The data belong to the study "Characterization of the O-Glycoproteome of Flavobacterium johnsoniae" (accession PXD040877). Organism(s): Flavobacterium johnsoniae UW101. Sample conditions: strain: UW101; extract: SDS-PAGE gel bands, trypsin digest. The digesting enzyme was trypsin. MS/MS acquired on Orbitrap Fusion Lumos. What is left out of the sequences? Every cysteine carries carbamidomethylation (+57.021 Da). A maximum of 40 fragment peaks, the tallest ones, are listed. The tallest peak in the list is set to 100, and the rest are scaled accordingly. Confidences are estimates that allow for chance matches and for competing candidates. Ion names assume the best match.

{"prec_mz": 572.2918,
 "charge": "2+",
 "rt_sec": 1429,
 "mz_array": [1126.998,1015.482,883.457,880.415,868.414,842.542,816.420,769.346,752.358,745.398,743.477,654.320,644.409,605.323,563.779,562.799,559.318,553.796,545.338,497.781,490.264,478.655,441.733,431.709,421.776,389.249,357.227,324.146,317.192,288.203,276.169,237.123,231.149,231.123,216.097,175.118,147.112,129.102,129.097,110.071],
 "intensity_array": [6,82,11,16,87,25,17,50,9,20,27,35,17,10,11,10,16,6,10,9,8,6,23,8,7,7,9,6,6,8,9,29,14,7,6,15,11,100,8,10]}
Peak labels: 175.118 is y1 +R, 654.320 is y5, 769.346 is y6 +D, 868.414 is y7 +V, 1015.482 is y8 +F, 276.169 is b2 +KF, 490.264 is b4 +VD, 357.227 is b3-H2O, 237.123 is b4-NH3(2+), 563.779 is prec-NH3(2+), 216.097 is SQ internal
Call: KFVDYTSQR
Confidence: 99%
Close rivals: nothing close
Formula: C51H78N14O16 | Theoretical neutral mass: 1142.5720 Da | Mass error: -2.6 ppm | Intensity explained: 44% | Bond coverage: 5 of 8 | Protein: Candidate beta-glycosyltransferase Glycosyltransferase family 2 (Fjoh_2519, A5FGY1) | Organism: Flavobacterium johnsoniae | Precursor neutral mass: 1142.569 Da